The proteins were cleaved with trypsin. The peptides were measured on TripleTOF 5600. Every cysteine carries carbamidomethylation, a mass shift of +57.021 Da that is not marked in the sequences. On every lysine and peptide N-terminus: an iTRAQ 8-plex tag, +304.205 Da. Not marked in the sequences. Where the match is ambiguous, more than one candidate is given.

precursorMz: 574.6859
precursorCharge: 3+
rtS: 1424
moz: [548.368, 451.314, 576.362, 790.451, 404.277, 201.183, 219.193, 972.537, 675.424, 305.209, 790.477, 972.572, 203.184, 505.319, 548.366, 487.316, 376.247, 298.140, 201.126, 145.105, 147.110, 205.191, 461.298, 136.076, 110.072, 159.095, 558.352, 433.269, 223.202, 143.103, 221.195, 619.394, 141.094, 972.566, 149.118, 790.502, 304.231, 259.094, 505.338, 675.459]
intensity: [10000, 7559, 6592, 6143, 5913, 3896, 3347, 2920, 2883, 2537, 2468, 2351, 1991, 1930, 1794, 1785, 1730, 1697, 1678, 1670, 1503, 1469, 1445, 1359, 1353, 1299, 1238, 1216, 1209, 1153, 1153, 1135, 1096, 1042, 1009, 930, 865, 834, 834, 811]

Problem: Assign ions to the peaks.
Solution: 451.314 -> y1+, 548.368 -> y2+, 619.394 -> y3+, 404.277 -> b1+, 505.319 -> b2+, 576.362 -> b3+, 675.424 -> b4+, 790.451 -> b5+, 487.316 -> b2-H2O+, 558.352 -> b3-H2O+, 972.566 -> b7-H2O+, 305.209 -> whole tag

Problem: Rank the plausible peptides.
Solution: VTAVDLSLAPK 0.99

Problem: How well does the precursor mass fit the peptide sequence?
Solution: Compared with the calculated m/z (574.6922), the error amounts to -11.0 ppm.

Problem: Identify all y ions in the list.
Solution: y1, y2 and y3.